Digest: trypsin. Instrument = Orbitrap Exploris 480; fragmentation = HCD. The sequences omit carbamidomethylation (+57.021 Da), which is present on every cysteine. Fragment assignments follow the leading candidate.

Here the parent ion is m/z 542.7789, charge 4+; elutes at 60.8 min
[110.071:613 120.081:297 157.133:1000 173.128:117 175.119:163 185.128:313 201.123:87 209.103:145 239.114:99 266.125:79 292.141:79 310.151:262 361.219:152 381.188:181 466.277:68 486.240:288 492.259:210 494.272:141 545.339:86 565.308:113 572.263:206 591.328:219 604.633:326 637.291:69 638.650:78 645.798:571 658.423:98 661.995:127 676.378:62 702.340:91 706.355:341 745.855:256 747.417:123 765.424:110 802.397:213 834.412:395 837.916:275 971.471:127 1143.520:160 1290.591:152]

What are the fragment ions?
a2 157.133, immonium H 110.071, y11²⁺ 645.798, y7 834.412, y6 706.355, y16³⁺ 604.633, b2 185.128, immonium F 120.081, y8²⁺ 486.240, y15²⁺ 837.916, internal ATH 310.151, y13²⁺ 745.855, y5 591.328, y14²⁺ 802.397, y4 492.259, y10²⁺ 572.263, internal ATHA 381.188, y1 175.119, y10 1143.520, y3 361.219, y11 1290.591, internal HA 209.103, b5 494.272, y8 971.471, y18³⁺ 661.995, b8-H2O 747.417, internal LS-CO 173.128, b6 565.308, b8 765.424, internal TH 239.114, y12²⁺ 702.340, internal LS 201.123, internal HQ 266.125, internal ATH-H2O 292.141, a5 466.277

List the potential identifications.
  ALATHALSIFGDHQDVMSVR (very high, 99%)

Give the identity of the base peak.
The m/z 157.133 peak is a2, meaning the first 2 residues (AL), charge 1+, minus CO.